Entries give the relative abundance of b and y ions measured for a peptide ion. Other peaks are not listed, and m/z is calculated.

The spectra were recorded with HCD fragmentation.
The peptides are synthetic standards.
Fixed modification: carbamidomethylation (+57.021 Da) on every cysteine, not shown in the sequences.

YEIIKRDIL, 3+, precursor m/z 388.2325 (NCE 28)
<p m="132.102" h="27.1"/> "y1"|<p m="245.186" h="6.2"/> "y2"|<p m="293.113" h="25.0"/> "b2"|<p m="322.708" h="10.4"/> "y5++"|<p m="379.250" h="47.9"/> "y6++"|<p m="406.197" h="2.1"/> "b3"|<p m="435.792" h="66.7"/> "y7++"|<p m="459.756" h="16.7"/> "b7++"|<p m="500.314" h="100.0"/> "y8++"|<p m="516.314" h="24.0"/> "y4"|
<p m="644.409" h="94.8"/> "y5"|<p m="757.493" h="83.3"/> "y6"|<p m="918.504" h="2.1"/> "b7"

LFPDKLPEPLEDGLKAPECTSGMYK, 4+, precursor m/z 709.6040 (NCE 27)
<p m="147.113" h="2.3"/> "y1"|<p m="261.160" h="33.0"/> "b2"|<p m="310.176" h="2.3"/> "y2"|<p m="536.726" h="5.7"/> "y9++"|<p m="572.244" h="3.4"/> "y10++"|<p m="585.270" h="2.3"/> "y5"|<p m="632.634" h="19.3"/> "y17+++"|<p m="636.292" h="4.5"/> "y11++"|<p m="686.318" h="2.3"/> "y6"|<p m="692.834" h="2.3"/> "y12++"|
<p m="707.999" h="1.1"/> "y19+++"|<p m="714.419" h="2.3"/> "b6"|<p m="721.344" h="10.2"/> "y13++"|<p m="778.858" h="14.8"/> "y14++"|<p m="788.392" h="6.8"/> "y21+++"|<p m="826.735" h="3.4"/> "y22+++"|<p m="843.379" h="25.0"/> "y15++"|<p m="846.348" h="2.3"/> "y7"|<p m="859.085" h="100.0"/> "y23+++"|<p m="899.921" h="5.7"/> "y16++"|
<p m="908.108" h="2.3"/> "y24+++"|<p m="940.514" h="4.5"/> "b8"|<p m="948.448" h="20.5"/> "y17++"|<p m="1012.969" h="2.3"/> "y18++"|<p m="1061.495" h="67.0"/> "y19++"|<p m="1072.444" h="13.6"/> "y9"|<p m="1118.037" h="9.1"/> "y20++"|<p m="1143.481" h="8.0"/> "y10"|<p m="1182.085" h="2.3"/> "y21++"|<p m="1271.576" h="2.3"/> "y11"

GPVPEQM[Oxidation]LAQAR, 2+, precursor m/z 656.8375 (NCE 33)
<p m="155.081" h="47.0"/> "b2"|<p m="175.119" h="4.0"/> "y1"|<p m="246.156" h="4.0"/> "y2"|<p m="254.150" h="9.0"/> "b3"|<p m="374.215" h="5.0"/> "y3"|<p m="417.219" h="3.0"/> "y7++"|<p m="445.252" h="9.0"/> "y4"|<p m="530.266" h="100.0"/> "y9++"|<p m="558.336" h="7.0"/> "y5"|<p m="579.800" h="1.0"/> "y10++"|
<p m="705.371" h="5.0"/> "y6"|<p m="833.430" h="9.0"/> "y7"|<p m="962.472" h="6.0"/> "y8"|<p m="1059.525" h="30.0"/> "y9"|<p m="1158.594" h="2.0"/> "y10"

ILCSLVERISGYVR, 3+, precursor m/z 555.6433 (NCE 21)
<p m="227.175" h="17.0"/> "b2"|<p m="387.206" h="5.0"/> "b3"|<p m="425.748" h="1.0"/> "y7++"|<p m="486.271" h="2.0"/> "b8++"|<p m="490.270" h="2.0"/> "y8++"|<p m="494.272" h="1.0"/> "y4"|<p m="539.804" h="7.0"/> "y9++"|<p m="542.813" h="1.0"/> "b9++"|<p m="581.304" h="2.0"/> "y5"|<p m="586.329" h="1.0"/> "b10++"|
<p m="587.322" h="1.0"/> "b5"|<p m="596.346" h="3.0"/> "y10++"|<p m="639.862" h="19.0"/> "y11++"|<p m="719.877" h="100.0"/> "y12++"|<p m="776.419" h="16.0"/> "y13++"

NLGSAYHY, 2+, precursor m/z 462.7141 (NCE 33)
<p m="182.081" h="26.0"/> "y1"|<p m="228.134" h="20.0"/> "b2"|<p m="319.140" h="100.0"/> "y2"|<p m="482.203" h="20.0"/> "y3"|<p m="553.241" h="9.0"/> "y4"|<p m="640.273" h="10.0"/> "y5"|<p m="697.294" h="73.0"/> "y6"|<p m="810.378" h="4.0"/> "y7"

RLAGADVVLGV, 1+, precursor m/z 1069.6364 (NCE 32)
<p m="270.192" h="3.0"/> "b2"|<p m="341.230" h="3.0"/> "b3"|<p m="398.251" h="2.0"/> "b4"|<p m="469.288" h="5.0"/> "b5"|<p m="584.315" h="100.0"/> "b6"|<p m="683.383" h="6.0"/> "b7"|<p m="782.452" h="5.0"/> "b8"|<p m="895.536" h="5.0"/> "b9"|<p m="952.557" h="7.0"/> "b10"

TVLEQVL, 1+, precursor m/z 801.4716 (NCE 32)
<p m="132.102" h="23.0"/> "y1"|<p m="201.123" h="100.0"/> "b2"|<p m="231.170" h="12.0"/> "y2"|<p m="314.207" h="61.0"/> "b3"|<p m="359.229" h="19.0"/> "y3"|<p m="443.250" h="47.0"/> "b4"|<p m="488.271" h="3.0"/> "y4"|<p m="571.309" h="40.0"/> "b5"|<p m="670.377" h="21.0"/> "b6"